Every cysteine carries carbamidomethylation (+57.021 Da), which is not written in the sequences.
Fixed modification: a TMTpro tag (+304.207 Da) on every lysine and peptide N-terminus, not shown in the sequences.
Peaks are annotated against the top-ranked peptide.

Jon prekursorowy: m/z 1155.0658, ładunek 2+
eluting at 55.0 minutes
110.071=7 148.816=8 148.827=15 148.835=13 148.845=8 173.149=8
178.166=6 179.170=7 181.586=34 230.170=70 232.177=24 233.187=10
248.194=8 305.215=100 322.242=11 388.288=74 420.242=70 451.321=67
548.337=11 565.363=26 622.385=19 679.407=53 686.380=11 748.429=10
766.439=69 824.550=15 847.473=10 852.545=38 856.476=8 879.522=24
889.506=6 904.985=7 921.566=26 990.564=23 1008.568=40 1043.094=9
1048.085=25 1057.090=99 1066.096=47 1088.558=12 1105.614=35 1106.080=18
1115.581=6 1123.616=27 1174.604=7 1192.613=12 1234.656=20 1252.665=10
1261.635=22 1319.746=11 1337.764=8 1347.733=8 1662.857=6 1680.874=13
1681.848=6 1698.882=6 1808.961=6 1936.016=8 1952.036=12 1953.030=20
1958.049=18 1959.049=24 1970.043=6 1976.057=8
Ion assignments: 451.321: y1; 565.363: y2; 622.385: y3; 679.407: y4; 766.439: y5; 879.522: y6; 1008.568: y7; 420.242: b1; 852.545: b2; 548.337: y2-NH3; 748.429: y5-H2O; 990.564: y7-H2O; 1192.613: y9-H3PO4; 921.566: b3-H3PO4; 1088.558: b4-H3PO4; 824.550: a2; 1106.080: prec-H3PO4++; 305.215: whole tag
Possible sequences: {"DKS[Phospho]S[Phospho]DEISGGNK": "very high"}
Mods: phosphorylation on S3 and phosphorylation on S4
Elemental formula: C72[13C]21H158N18[15N]6O38P2
Calculated mass: 2308.1171 Da
Bonds covered: 9 of 11
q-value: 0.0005
From protein: Vacuolar protein sorting-associated protein 9, putative (PF3D7_0815800, Q8IAZ5)
Position in protein: 1213-1224
Organism: Plasmodium falciparum
Residues whose order the peaks leave open: S3-D5

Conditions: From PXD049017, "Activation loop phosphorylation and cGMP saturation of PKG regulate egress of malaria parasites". Taxon: Plasmodium falciparum 3D7. Sample details: strain: 3D7; material: schizonts; treatment: compound 2 for 2 h then washout for 15 min; extract: phosphopeptides (SMOAC TiO2 and Fe-NTA), high pH reversed-phase fraction; tmt mix: PKG-GFP control, pkg T695A and pkg T695E lines (rapamycin treated), 3 biological x 2 technical replicates; fraction: 4. Protein digestion was performed with trypsin. The peptide ions were fragmented by HCD; the mass spectrometer was Orbitrap Eclipse.